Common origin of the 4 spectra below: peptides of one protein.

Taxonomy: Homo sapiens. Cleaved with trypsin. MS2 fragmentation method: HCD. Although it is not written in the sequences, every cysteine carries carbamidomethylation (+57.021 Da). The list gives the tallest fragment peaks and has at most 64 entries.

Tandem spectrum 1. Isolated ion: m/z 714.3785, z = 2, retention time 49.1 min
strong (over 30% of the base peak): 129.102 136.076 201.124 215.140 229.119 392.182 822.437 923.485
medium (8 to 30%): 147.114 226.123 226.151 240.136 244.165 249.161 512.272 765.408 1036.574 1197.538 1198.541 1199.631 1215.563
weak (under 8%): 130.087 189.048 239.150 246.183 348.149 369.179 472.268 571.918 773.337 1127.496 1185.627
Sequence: VEYITGPGVTTYK
Match confidence: very high, 99%
Peak identities: internal-IT at 215.140 | b2 at 229.119 | y9 at 923.485 | y8 at 822.437 | immonium Y at 136.076 | a2 at 201.124 | y1-18 at 129.102 | b3 at 392.182 | y7 at 765.408 | y4 at 512.272 | y1 at 147.114 | y11 at 1199.631 | y10 at 1036.574 | y1-17 at 130.087

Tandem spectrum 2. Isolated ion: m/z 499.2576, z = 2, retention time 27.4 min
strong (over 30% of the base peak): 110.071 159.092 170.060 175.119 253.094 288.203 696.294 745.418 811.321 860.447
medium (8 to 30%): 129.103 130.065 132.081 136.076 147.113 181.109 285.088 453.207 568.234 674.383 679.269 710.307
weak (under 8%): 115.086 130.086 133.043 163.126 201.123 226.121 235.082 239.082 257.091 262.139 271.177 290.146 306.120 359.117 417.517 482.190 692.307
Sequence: HDASALDIR
Match confidence: very high, 99%
Peak identities: immonium H at 110.071 | y2 at 288.203 | y8 at 860.447 | b2 at 253.094 | y1 at 175.119 | y7 at 745.418 | b7 at 710.307 | y6 at 674.383 | b3-18 at 306.120 | y2-17 at 271.177 | b2-18 at 235.082

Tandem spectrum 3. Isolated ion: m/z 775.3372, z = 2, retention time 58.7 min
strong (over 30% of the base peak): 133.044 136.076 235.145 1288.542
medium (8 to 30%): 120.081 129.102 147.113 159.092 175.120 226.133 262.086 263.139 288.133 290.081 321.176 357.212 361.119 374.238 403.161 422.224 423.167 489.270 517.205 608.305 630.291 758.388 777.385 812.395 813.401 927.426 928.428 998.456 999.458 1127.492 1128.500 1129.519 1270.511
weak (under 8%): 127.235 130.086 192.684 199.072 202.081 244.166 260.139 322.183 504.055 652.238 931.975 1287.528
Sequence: YVCEADGFWTSSK
Match confidence: very high, 99%
Peak identities: a2 at 235.145 | immonium Y at 136.076 | immonium C(cam) at 133.044 | y4 at 422.224 | b2 at 263.139 | internal-CE at 290.081 | y5 at 608.305 | immonium F at 120.081 | y9 at 998.456 | y3 at 321.176 | immonium W at 159.092 | y1-18 at 129.102 | internal-CEA at 361.119 | internal-WT at 288.133 | y1 at 147.113 | y8 at 927.426 | y7 at 812.395 | y11-17 at 1270.511 | y10 at 1127.492 | b3 at 423.167 | internal-CE-28 at 262.086 | y11 at 1287.528 | y1-17 at 130.086 | internal-WT-28 at 260.139

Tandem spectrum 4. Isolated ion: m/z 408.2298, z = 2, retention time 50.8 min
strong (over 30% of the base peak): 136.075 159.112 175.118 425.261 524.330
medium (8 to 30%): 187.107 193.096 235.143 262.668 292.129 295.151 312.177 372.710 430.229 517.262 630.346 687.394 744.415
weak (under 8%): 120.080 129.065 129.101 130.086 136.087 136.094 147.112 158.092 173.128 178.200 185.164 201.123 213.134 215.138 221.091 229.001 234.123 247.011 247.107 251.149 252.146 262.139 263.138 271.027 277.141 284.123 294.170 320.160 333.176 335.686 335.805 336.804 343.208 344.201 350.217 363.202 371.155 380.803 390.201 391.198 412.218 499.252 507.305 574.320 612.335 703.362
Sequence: AGYVLHR
Match confidence: very high, 99%
Peak identities: immonium Y at 136.075 | y3 at 425.261 | y4 at 524.330 | y1 at 175.118 | y2 at 312.177 | b3 at 292.129 | y6 at 744.415 | y5 at 687.394 | internal-YV-28 at 235.143 | internal-GY-28 at 193.096 | y4^2+ at 262.668 | y6^2+ at 372.710 | y2-17 at 295.151 | y5^2+ at 344.201 | internal-GY at 221.091 | b2 at 129.065 | a4 at 363.202 | b4 at 391.198 | internal-LH at 251.149 | internal-YV at 263.138 | internal-GYV at 320.160 | y4-17 at 507.305 | y1-17 at 158.092 | y2-18 at 294.170 | internal-VLH at 350.217 | y5-17^2+ at 335.686

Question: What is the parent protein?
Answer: Mannan-binding lectin serine protease 2 (MASP2, O00187).

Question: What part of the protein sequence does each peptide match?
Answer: AGYVLHR (169-175), VEYITGPGVTTYK (377-389), YVCEADGFWTSSK (410-422), HDASALDIR (490-498).

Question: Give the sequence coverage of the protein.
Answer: A total of 42 of 686 residues (6%).